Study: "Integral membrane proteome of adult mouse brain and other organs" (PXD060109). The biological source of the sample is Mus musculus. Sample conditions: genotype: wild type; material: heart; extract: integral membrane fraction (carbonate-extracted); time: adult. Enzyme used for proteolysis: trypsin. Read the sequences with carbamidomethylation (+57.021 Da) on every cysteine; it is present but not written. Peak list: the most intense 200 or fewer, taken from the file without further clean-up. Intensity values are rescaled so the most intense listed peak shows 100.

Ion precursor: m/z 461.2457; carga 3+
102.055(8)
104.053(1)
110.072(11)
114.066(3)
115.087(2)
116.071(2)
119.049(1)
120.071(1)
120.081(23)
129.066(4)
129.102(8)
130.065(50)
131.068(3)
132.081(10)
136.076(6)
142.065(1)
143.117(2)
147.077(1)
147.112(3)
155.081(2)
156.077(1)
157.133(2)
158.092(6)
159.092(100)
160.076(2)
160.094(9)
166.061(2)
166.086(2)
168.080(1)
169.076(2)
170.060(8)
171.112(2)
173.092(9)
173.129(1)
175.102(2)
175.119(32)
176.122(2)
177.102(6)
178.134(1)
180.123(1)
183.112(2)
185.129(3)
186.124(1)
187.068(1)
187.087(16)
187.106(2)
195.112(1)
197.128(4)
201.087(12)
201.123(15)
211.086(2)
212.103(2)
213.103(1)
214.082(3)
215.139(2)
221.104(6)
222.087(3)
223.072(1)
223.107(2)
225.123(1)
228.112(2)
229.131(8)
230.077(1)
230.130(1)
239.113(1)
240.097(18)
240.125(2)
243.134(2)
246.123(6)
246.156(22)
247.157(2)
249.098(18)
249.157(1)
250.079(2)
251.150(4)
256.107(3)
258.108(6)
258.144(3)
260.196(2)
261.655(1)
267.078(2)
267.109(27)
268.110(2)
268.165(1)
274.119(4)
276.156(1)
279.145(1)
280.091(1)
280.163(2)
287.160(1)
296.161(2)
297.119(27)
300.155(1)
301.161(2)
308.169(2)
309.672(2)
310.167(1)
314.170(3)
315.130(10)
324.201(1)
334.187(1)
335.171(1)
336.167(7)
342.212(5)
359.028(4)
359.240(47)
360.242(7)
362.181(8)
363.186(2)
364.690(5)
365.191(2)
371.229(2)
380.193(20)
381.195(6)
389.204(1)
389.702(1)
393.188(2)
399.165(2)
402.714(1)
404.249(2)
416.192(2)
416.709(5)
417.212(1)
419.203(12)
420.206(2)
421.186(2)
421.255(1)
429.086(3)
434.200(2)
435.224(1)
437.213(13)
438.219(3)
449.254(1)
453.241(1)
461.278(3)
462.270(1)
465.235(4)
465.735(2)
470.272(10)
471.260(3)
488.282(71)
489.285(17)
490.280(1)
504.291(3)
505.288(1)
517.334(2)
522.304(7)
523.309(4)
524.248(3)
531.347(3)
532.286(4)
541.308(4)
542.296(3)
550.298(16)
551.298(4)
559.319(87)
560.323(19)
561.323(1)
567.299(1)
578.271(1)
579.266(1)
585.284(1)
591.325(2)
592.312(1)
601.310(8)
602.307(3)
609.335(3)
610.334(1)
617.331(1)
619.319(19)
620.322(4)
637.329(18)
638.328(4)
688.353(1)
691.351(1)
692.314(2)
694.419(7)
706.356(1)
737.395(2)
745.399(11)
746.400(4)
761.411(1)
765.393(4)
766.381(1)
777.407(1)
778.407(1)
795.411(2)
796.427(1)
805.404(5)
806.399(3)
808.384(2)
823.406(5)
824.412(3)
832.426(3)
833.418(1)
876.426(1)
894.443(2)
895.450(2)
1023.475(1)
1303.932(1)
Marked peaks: 175.12 = y1 +R, 246.16 = y2 +A, 359.24 = y3 +L, 180.12 = y3++, 488.28 = y4 +E, 559.32 = y5 +A, 280.16 = y5++, 745.40 = y6 +W, 832.43 = y7 +S, 267.11 = b2 +EH, 380.19 = b3 +L, 437.21 = b4 +G, 550.30 = b5 +L, 637.33 = b6 +S, 823.41 = b7 +W, 894.44 = b8 +A, 158.09 = y1-NH3, 229.13 = y2-NH3, 342.21 = y3-NH3, 470.27 = y4-H2O, 471.26 = y4-NH3, 541.31 = y5-H2O, 542.30 = y5-NH3, 364.69 = y6-NH3++, 249.10 = b2-H2O, 362.18 = b3-H2O, 419.20 = b4-H2O, 532.29 = b5-H2O, 619.32 = b6-H2O, 310.17 = b6-H2O++, 805.40 = b7-H2O, 102.06 = a1, 239.11 = a2, 522.30 = a5, 609.34 = a6, 795.41 = a7, 143.12 = int(LG-CO), 157.13 = int(LA-CO), 171.11 = int(LG), 173.09 = int(AE-CO), 173.13 = int(LS-CO), 183.11 = int(LS-H2O), 185.13 = int(LA), 201.09 = int(AE), 201.12 = int(LS), 215.14 = int(EL-CO), 225.12 = int(EL-H2O), 243.13 = int(EL), 246.12 = int(SW-CO), 251.15 = int(HL), 256.11 = int(SW-H2O), 258.14 = int(GLS), 274.12 = int(SW), 296.16 = int(AEL-H2O), 308.17 = int(HLG), 314.17 = int(AEL), 371.23 = int(LGLS), 421.26 = int(HLGL), 110.07 = immonium H, 159.09 = immonium W, 160.09 = immonium W isotope, 176.12 = y1 isotope, 247.16 = y2 isotope, 268.11 = b2 isotope, 360.24 = y3 isotope, 363.19 = b3-H2O isotope, 365.19 = y6-NH3++ isotope, 381.20 = b3 isotope, 420.21 = b4-H2O isotope, 438.22 = b4 isotope, 489.29 = y4 isotope, 523.31 = a5 isotope, 551.30 = b5 isotope, 560.32 = y5 isotope, 561.32 = y5 2nd isotope, 610.33 = a6 isotope, 620.32 = b6-H2O isotope, 638.33 = b6 isotope, 746.40 = y6 isotope, 824.41 = b7 isotope, 895.45 = b8 isotope
Best candidate: EHLGLSWAELAR [99%]
Calculated mass: 1380.7150 Da
Precursor error: +0.2 ppm
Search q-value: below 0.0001
From protein: Ankyrin-1 (Ank1, Q02357)
Protein positions: 1408-1419
Precursor neutral mass: 1380.715 Da
Stretches of unproven order: E1-H2